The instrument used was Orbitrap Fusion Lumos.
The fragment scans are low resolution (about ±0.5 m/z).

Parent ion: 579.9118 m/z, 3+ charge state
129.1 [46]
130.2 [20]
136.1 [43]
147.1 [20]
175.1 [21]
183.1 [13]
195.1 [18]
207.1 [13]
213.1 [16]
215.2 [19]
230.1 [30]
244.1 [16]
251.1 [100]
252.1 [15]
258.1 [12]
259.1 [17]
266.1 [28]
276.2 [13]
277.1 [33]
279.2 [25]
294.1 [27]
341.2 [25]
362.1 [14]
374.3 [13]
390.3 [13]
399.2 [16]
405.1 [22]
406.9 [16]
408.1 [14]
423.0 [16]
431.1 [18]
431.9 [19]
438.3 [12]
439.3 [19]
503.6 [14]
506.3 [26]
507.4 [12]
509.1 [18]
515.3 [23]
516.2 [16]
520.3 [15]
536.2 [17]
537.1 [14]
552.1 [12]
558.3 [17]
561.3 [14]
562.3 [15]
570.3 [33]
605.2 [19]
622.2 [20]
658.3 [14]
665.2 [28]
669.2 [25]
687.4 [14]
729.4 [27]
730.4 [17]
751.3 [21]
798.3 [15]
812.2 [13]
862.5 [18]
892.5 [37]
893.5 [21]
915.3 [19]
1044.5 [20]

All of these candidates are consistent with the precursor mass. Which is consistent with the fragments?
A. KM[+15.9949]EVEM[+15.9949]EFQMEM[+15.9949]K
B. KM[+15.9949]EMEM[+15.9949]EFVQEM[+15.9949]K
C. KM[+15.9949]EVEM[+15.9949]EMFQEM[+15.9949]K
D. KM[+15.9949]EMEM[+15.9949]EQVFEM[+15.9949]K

Selected: D, KM[+15.9949]EMEM[+15.9949]EQVFEM[+15.9949]K. The number of matched b and y ions is 9 for A, 12 for B, 8 for C and 14 for D.

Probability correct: 90%
Fragment matches:
y1-H2O 129.1
y4 570.3
y2-NH3 277.1
b5 665.2
y2 294.1
y5 669.2
b3 405.1
y1 147.1
b4 536.2
b2-NH3 259.1
b6++ 406.9
y6++ 399.2
b10++ or y10-H2O++ 658.3
b2 or y2-H2O 276.2
b6 812.2
b2-H2O 258.1